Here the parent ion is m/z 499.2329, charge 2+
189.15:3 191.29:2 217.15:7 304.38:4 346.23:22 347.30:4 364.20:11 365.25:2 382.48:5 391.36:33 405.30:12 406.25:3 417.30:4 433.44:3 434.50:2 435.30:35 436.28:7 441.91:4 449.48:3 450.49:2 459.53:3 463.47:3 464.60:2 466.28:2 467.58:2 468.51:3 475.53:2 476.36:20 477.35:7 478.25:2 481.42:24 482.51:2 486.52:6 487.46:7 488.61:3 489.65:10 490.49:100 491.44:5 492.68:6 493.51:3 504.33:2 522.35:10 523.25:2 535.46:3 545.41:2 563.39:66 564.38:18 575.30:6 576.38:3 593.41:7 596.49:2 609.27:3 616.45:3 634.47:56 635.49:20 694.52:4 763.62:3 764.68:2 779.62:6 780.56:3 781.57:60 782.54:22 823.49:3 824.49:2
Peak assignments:
y2: 304.38
y3: 405.30
y4: 476.36
y5: 563.39
y6: 634.47
y7: 781.57
y7^2+: 391.36
b2: 217.15
b3: 364.20
b4: 435.30
b5: 522.35
b6: 593.41
b7: 694.52
b8: 823.49
y5-18: 545.41
y6-18: 616.45
b3-18: 346.23
b4-18: 417.30
b5-18: 504.33
b6-18: 575.30
a2: 189.15
p-18^2+: 490.49
b3 isotope: 365.25
y3 isotope: 406.25
b4 isotope: 436.28
y4 isotope: 477.35
b5 isotope: 523.25
y5 isotope: 564.38
b6-18 isotope: 576.38
y6 isotope: 635.49
y7 isotope: 782.54
Peptide: DTFASATER (0.99)
Molecular formula: C41H64N12O17
Monoisotopic mass: 996.4512 Da
Precursor neutral mass: 996.451 Da
Residues whose order the peaks leave open: D1-T2

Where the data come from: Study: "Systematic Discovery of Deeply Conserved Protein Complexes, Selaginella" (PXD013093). Sample origin: Selaginella moellendorffii. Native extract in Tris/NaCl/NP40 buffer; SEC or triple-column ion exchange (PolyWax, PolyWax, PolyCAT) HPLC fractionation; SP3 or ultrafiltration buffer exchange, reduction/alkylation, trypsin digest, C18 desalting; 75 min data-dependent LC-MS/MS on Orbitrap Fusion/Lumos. Sample conditions: run type: fraction series; material: green tissue; extract: native protein extract, size exclusion chromatography; fraction: SEC fraction 12. Enzyme: trypsin. Mass spectrometer used: Orbitrap Fusion Lumos. The fragment scans are low resolution (about ±0.5 m/z).